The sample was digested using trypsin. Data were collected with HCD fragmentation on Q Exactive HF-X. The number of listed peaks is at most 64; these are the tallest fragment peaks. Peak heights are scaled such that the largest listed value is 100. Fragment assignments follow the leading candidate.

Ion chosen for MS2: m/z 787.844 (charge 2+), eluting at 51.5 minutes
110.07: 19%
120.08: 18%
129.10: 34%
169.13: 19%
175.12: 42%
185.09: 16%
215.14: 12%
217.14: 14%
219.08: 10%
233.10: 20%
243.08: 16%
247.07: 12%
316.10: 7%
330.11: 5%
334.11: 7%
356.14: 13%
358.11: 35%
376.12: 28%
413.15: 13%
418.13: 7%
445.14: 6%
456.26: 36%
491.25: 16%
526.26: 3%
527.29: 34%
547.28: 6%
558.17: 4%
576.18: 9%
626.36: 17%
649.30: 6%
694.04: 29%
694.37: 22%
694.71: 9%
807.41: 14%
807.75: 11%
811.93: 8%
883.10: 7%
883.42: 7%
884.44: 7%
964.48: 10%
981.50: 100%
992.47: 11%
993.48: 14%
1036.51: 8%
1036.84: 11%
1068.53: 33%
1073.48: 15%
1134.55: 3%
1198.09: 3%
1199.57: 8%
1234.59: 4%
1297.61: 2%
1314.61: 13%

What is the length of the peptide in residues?
Number of residues: 14.

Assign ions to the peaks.
175.12 y1 +R, 456.26 y4 +PSP, 527.29 y5 +A, 626.36 y6 +V, 884.44 y8 +EE, 981.50 y9 +P, 491.25 y9++, 1068.53 y10 +S, 1199.57 y11 +M, 1314.61 y12 +D, 376.12 b3 +EMD, 964.48 y9-NH3, 526.26 y10-NH3++, 649.30 y12-NH3++, 243.08 b2-H2O, 358.11 b3-H2O, 576.18 b5-H2O, 233.10 a2, 185.09 int(SP), 219.08 int(MS), 247.07 int(MD), 316.10 int(DMS-H2O), 334.11 int(DMS), 356.14 int(PEE)

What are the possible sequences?
EMDMSPEEVAPSPR (very strong, 99%)

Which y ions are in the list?
y1, y4, y5, y6, y8, y9, y10, y11 and y12.

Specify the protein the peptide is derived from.
E3 ubiquitin-protein ligase TRIM32 (Trim32, Q8CH72), residues 326 to 339.

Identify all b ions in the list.
b3.